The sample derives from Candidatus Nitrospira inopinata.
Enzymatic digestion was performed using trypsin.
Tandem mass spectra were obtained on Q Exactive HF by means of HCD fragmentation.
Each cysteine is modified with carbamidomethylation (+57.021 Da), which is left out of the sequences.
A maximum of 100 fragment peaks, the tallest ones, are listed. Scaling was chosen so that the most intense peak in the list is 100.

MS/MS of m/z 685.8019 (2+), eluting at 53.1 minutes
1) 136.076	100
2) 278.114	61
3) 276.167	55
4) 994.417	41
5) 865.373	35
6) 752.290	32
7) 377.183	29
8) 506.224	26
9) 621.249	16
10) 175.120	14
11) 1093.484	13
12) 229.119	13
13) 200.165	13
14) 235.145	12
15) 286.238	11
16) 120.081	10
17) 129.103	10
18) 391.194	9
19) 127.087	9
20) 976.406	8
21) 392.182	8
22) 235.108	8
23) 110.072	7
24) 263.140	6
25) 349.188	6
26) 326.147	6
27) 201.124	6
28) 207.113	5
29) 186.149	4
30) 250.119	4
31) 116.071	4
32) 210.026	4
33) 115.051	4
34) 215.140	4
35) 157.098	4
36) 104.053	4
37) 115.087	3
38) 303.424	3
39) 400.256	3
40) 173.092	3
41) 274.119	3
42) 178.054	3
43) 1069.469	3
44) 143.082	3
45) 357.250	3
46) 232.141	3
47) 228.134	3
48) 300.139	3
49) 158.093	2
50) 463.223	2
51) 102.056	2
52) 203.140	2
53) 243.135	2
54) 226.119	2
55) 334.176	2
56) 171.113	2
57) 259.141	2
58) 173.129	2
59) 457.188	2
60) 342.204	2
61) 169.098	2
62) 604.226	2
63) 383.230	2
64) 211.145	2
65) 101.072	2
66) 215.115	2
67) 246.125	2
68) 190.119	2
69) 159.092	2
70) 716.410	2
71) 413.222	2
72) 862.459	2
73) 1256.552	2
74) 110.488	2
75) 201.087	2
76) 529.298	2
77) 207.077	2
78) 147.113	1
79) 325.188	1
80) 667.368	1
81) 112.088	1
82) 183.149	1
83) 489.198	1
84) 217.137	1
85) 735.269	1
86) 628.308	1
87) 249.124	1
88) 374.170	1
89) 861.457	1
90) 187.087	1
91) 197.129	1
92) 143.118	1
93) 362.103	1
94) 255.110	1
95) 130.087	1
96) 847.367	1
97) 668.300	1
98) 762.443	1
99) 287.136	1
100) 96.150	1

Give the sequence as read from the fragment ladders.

The precursor sits at m/z 685.8019 with charge 2+, so the neutral mass is 1369.589 Da.

From a start of water plus a proton (19.018), the y ions read from the C-terminal end:
y1 175.120: +156.102 = R
y2 276.167: +101.047 = T
y3 391.194: +115.027 = D
y5 621.249: +230.055 = a mass that would fit D + D
y6 752.290: +131.041 = M
y8 994.417: +242.127 = a gap (could be E + L/I, or K + N, in either order)
y9 1093.484: +99.067 = V
y10 1256.552: +163.068 = Y
Going from the last y ion to the whole peptide (MH+): 114.04 = a mass that would fit N, or G + G

b series, read from the N-terminus, beginning at a proton (1.007):
b? 115.051: +114.044 = a mass that would fit N, or G + G
b? 278.114: +163.063 = Y
b? 377.183: +99.069 = V
b? 506.224: +129.041 = E
b? 865.373: +359.149 = a gap of unknown composition

From b 506.224, y 752.290 and the neutral mass: 113.09 = L/I
From b 865.373, y 621.249 and the neutral mass: 115.02 = D
From b 865.373, y 391.194 and the neutral mass: 115.04 = D

These singly charged ions give only part of the sequence: [gap 114.044]YVELMDDDTR. Leu and Ile weigh the same, so both are written L.

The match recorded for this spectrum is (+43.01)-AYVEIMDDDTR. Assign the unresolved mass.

114.044 Da is (+43.01)-A, whose residues add up to 114.043.
Peptide mass: 1369.582 Da (calculated).

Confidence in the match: 90%
Peak identities: imm(Y) 136.076; b2 278.114; y2 276.167; y8 994.417; b7 865.373; y6 752.290; b3 377.183; b4 506.224; y5 621.249; y1 175.120; y9 1093.484; internal VE 229.119; internal YV-CO 235.145; y3 391.194; y8-H2O 976.406; internal YVE 392.182; internal YV 263.140; a3 349.188; internal VE-CO 201.124; a2 250.119; b1 115.051; internal EI-CO 215.140; imm(M) 104.053; y1-NH3 158.093; imm(E) 102.056; internal EI 243.135; y2-NH3 259.141; internal VEI 342.204; y5-NH3 604.226; y10 1256.552; imm(R-NH3) 112.088; y4-NH3 489.198; y6-NH3 735.269; y3-NH3 374.170; internal MDD 362.103; b7-H2O 847.367